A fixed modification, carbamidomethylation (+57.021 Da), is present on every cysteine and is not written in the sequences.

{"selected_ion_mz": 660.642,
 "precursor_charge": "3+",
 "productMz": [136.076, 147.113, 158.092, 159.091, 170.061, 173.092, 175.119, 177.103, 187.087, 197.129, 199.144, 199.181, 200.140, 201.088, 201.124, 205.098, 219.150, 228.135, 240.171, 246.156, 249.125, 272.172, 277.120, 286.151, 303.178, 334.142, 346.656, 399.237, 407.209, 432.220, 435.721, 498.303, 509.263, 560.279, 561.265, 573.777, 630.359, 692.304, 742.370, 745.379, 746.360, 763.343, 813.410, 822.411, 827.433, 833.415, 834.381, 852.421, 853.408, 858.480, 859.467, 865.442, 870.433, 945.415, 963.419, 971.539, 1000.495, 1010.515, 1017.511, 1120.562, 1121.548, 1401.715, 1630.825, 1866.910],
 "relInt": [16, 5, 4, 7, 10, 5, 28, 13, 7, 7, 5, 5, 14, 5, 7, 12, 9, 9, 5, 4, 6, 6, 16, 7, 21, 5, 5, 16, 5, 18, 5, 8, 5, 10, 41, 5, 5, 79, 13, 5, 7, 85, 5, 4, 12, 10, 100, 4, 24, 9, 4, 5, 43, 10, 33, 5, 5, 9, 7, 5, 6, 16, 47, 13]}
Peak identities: [(158.092, "y1-NH3"), (173.092, "internal-EA-CO"), (175.119, "y1"), (177.103, "internal-GF-CO"), (201.088, "internal-EA"), (205.098, "internal-GF"), (249.125, "internal-FE-CO"), (277.120, "internal-FE"), (286.151, "y2-NH3"), (303.178, "y2"), (334.142, "internal-GFE"), (346.656, "y5 2+"), (399.237, "b3"), (407.209, "b7 2+"), (432.220, "y3"), (435.721, "b8 2+"), (498.303, "b4"), (561.265, "y4"), (573.777, "b10 2+"), (692.304, "y5"), (742.370, "b6"), (763.343, "y6"), (813.410, "b7"), (834.381, "y7"), (852.421, "b8-H2O"), (853.408, "b8-NH3"), (870.433, "b8"), (945.415, "y8-H2O"), (963.419, "y8"), (1017.511, "b9")]
Possible sequences:
* (+43.01)-NIKVDEAGFEAAMEEQR (low)
* NIK(+43.01)VDEAGFEAAMEEQR (very low)
These differ only in where the modification sits.
Protein: Alanine--tRNA ligase (alaS, A0A7H8UDQ4); Protein positions: 417-433; Species: Enterobacter cloacae

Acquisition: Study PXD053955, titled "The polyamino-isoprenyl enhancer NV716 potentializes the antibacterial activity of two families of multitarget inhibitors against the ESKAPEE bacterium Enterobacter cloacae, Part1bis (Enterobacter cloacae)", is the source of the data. Organism of origin: Enterobacter cloacae. Sample conditions: strain: ATCC 23355; material: cell lysate; extract: streptavidin enrichment of click-labelled proteins. The digest was prepared with trypsin. Acquisition instrument: Q Exactive Plus. The software merged each recognised isotope cluster into one peak at charge 1.